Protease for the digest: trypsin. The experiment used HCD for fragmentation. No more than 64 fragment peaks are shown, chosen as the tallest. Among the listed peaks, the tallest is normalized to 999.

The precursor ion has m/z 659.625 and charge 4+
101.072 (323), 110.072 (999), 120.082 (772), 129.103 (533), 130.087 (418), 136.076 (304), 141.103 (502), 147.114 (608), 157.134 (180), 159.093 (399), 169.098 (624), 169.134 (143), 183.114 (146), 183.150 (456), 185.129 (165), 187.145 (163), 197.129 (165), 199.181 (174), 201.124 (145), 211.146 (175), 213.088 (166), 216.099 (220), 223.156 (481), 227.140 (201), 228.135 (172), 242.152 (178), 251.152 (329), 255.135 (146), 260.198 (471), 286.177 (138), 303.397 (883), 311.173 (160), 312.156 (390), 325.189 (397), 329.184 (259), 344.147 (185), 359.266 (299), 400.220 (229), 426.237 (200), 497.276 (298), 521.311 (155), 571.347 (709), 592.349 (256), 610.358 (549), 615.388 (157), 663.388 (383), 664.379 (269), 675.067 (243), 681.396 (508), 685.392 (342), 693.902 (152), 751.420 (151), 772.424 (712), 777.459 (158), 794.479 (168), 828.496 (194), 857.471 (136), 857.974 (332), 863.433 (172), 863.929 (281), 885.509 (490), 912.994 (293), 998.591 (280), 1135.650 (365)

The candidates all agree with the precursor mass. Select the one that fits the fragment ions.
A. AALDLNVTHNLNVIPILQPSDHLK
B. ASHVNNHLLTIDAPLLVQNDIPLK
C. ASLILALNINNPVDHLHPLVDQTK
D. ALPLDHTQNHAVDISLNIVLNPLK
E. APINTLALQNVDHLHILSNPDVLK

(E)

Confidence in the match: near certain, 99%
Peak identities:
ion	m/z
imm(Q)	101.072
imm(H)	110.072
y1-H2O	129.103
y1-NH3	130.087
a2	141.103
y1	147.114
int LA-CO	157.134
b2	169.098
int LS-H2O	183.114
int PI-CO	183.150
int LA	185.129
int LS	201.124
int PI	211.146
int PD	213.088
int NT	216.099
int HL-CO	223.156
int IN	228.135
int LQ	242.152
int HL	251.152
y2	260.198
y5²⁺	286.177
int INT-H2O	311.173
int PDV	312.156
int PIN	325.189
int INT	329.184
y3	359.266
int NTLA	400.220
int PINT	426.237
b5	497.276
y5	571.347
b6-H2O	592.349
b6	610.358
b7-H2O	663.388
b7	681.396
y6	685.392
y7	772.424
b8-NH3	777.459
b8	794.479
y15²⁺	857.471
y8	885.509
y16-NH3²⁺	912.994
y9	998.591
b11	1135.650